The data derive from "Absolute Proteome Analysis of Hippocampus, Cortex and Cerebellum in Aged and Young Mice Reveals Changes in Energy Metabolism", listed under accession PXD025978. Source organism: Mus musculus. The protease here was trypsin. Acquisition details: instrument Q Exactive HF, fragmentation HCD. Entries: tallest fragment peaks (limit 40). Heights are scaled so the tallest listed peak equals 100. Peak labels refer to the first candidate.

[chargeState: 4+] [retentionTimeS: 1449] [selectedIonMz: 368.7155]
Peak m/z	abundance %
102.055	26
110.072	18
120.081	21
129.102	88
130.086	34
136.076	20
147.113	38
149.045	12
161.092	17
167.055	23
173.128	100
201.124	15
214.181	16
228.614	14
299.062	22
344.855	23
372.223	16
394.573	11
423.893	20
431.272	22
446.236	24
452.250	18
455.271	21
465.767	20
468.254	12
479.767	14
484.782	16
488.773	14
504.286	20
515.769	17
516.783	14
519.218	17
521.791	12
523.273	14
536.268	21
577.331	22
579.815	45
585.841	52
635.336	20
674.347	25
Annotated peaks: 147.113 y1 +K | 431.272 y3 +QR | 585.841 y9²⁺ | 129.102 y1-H2O | 130.086 y1-NH3 | 577.331 y9-NH3²⁺ | 161.092 a2 | 102.055 imm(E)
Proposed peptide: TSLLRQNEVQRK
P(correct): 90%
Other contenders: none in contention
Modified residues: none; Share of listed intensity explained: 31%; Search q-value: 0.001; Protein's organism: Mus musculus; Precursor neutral mass: 1470.833 Da